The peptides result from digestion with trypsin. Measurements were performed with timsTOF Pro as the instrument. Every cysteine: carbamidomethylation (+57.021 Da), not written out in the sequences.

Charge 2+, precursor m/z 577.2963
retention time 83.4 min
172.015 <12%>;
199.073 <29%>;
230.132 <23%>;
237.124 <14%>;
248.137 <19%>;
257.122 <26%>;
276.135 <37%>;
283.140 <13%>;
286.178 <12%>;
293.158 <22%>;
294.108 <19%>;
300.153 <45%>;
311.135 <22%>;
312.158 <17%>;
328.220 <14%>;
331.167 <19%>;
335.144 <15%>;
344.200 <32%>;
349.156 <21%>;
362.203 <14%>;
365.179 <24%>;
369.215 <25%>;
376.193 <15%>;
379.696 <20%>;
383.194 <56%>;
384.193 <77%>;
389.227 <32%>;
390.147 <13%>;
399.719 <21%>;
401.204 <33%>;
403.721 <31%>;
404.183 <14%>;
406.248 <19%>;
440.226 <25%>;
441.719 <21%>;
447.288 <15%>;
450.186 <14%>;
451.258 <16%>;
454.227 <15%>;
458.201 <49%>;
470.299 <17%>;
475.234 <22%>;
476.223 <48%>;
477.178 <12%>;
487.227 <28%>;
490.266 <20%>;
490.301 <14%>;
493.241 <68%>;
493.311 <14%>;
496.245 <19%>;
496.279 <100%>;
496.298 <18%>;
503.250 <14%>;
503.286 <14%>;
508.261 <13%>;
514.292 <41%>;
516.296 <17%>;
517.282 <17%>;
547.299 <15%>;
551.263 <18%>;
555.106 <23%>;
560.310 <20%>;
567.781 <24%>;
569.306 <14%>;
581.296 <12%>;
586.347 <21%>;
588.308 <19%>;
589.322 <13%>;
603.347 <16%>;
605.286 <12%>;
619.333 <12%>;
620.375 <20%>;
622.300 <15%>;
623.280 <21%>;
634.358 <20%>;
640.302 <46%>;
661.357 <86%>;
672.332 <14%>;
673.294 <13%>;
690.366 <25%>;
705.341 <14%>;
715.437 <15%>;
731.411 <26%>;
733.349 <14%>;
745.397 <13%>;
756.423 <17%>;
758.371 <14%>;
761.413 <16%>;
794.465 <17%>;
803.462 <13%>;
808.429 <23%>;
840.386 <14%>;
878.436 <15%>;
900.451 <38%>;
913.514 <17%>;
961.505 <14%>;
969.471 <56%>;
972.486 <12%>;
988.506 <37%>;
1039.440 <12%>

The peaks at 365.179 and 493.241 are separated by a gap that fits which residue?
Gap: 128.062 | Match: glutamine (Q) | Residue mass: 128.059

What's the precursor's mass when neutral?
1152.578 Da [(m/z − 1.00728) × 2].

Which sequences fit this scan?
DALTLFQQAF
Reliability: 99%

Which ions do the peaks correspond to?
237.124 (y2) | 286.178 (int ALT) | 300.153 (b3) | 365.179 (y3) | 383.194 (b4-H2O) | 401.204 (b4) | 475.234 (y4-H2O) | 476.223 (y4-NH3) | 490.266 (int TLFQ) | 493.241 (y4) | 496.279 (b5-H2O) | 514.292 (b5) | 623.280 (y5-NH3) | 640.302 (y5) | 661.357 (b6) | 900.451 (b8-NH3) | 988.506 (b9)

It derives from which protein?
Iron complex outermembrane recepter protein (SAMN05444388_101451, A0A1M5GK54), residues 716 to 725; the same sequence is also encoded elsewhere (other genes: 1).

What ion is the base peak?
The peak at m/z 496.279 is assigned to b5-H2O, which represents the first 5 residues (DALTL), charge 1+ after loss of water.

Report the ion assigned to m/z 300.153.
The identity of the m/z 300.153 peak is b3: the first 3 residues (DAL), charge 1+.

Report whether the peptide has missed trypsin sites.
No, none.